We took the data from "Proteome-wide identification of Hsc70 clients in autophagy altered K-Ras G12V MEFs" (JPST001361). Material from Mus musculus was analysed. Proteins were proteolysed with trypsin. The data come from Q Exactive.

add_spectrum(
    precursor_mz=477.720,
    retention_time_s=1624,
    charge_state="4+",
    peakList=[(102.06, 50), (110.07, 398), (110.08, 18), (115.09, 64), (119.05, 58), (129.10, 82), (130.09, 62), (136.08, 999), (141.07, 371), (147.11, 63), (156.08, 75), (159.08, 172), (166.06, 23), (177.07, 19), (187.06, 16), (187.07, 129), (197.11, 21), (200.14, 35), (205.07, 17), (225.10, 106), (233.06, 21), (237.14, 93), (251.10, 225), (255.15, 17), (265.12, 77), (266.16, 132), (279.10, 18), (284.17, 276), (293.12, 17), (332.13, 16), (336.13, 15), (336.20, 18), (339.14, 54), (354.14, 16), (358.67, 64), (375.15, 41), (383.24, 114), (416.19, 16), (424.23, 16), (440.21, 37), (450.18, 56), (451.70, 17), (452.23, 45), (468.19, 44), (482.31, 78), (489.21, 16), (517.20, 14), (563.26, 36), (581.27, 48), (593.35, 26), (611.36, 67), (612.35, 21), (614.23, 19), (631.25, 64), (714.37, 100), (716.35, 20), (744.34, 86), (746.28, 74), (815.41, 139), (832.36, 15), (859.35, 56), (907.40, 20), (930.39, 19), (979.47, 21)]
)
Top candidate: ADYESHNLYTCEVVHK (99%)
Modified residues: none; Formula: C83H122N22O28S; Calculated mass: 1906.8520 Da; Share of listed intensity explained: 72%; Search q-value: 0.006; Observed mass: 1906.851 Da
Peaks accounted for:
102.06,E immonium
110.07,H immonium
129.10,y1-H2O
130.09,y1-NH3
136.08,Y immonium
147.11,y1
159.08,a2
177.07,internal-TC-CO
187.06,internal-TC-H2O
187.07,b2
197.11,internal-SH-CO
205.07,internal-TC
225.10,internal-SH
233.06,internal-CE
237.14,internal-VH
251.10,internal-DY-CO
265.12,internal-YT
266.16,y2-H2O
279.10,internal-DY
284.17,y2
293.12,internal-YE
332.13,b3-H2O
336.13,internal-ESH-H2O
339.14,internal-SHN
354.14,internal-ESH
383.24,y3
452.23,internal-SHNL
468.19,internal-ESHN
482.31,y4
593.35,y5-H2O
611.36,y5
714.37,y6
815.41,y7